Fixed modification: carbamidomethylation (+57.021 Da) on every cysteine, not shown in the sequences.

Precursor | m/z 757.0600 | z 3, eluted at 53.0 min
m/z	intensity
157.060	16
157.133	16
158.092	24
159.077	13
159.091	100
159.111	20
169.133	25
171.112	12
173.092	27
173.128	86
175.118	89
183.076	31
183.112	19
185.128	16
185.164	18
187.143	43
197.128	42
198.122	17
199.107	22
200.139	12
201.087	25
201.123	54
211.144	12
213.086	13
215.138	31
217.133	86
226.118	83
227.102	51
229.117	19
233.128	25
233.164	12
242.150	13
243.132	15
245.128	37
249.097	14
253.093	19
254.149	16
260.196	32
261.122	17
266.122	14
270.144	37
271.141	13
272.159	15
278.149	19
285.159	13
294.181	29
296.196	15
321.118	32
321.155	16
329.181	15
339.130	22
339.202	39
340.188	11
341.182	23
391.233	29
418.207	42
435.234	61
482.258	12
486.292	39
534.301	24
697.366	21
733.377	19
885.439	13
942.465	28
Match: SLSALGN[Deamidated]VISALAEGSTYVPYR
Estimated confidence: 85%
Competing matches: n/a
Modified residues: deamidation on N7
Elemental formula: C101H161N25O34
Cleavages seen: 7 of 21
Protein match: Kinesin-1 heavy chain (KIF5B, P33176)
Residues: 257-278
Measured neutral mass: 2268.158 Da
Ions assigned: y1-17 (158.092); a2 (173.128); y1 (175.118); b2-18 (183.112); b2 (201.123); internal ALG (242.150); internal LSA-18 (254.149); b3-18 (270.144); internal LSA (272.159); y2-17 (321.155); internal SALG (329.181); b4-18 (341.182); y3-17 (418.207); y3 (435.234); y4 (534.301); y5 (697.366); y7 (885.439); y8 (942.465)

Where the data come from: Source species: Homo sapiens. Protein cleavage by trypsin. Which fragmentation method? HCD.